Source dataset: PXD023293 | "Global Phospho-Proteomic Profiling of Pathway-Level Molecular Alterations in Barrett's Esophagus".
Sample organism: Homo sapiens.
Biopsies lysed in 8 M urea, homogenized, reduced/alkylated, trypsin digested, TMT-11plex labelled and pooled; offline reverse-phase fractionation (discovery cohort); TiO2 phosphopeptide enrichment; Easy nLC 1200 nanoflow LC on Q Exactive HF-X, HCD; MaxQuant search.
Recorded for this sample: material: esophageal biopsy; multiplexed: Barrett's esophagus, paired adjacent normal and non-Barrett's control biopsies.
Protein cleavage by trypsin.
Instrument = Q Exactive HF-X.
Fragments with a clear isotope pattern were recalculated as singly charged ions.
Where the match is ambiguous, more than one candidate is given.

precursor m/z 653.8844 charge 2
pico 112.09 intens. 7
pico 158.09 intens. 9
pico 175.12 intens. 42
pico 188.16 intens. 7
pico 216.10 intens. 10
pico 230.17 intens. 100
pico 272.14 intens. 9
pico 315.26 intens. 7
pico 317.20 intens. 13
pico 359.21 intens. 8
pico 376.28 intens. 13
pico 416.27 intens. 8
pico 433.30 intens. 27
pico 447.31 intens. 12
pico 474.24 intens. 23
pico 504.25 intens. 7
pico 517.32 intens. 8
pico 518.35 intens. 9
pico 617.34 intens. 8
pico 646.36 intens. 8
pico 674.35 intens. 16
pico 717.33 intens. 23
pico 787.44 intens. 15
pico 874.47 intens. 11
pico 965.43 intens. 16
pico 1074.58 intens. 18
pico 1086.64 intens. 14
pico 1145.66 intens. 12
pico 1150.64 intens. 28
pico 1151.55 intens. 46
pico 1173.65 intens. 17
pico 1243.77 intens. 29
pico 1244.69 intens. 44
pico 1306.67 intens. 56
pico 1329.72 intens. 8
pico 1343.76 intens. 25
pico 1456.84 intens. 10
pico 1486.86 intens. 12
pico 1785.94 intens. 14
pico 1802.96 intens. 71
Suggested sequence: [TMT6plex]-SVTLEDGK[TMT6plex]
Probability correct: 90%
Not ruled out: n/a
Modifications: a TMT 6/10/11-plex tag on the N-terminus and a TMT 6/10/11-plex tag on K8
Elemental formula: C51[13C]8H101N11[15N]2O19
Mass error: -0.3 ppm
Intensity explained: 22%
Cleavages seen: 5 of 7
Organism: Homo sapiens
Precursor neutral mass: 1305.754 Da
Annotation: y1 +K[TMT6plex] (376.28) | y2 +G (433.30) | b1 +[TMT6plex]-S (317.20) | b2 +V (416.27) | b3 +T (517.32) | b6 +LED (874.47) | intact tag (230.17)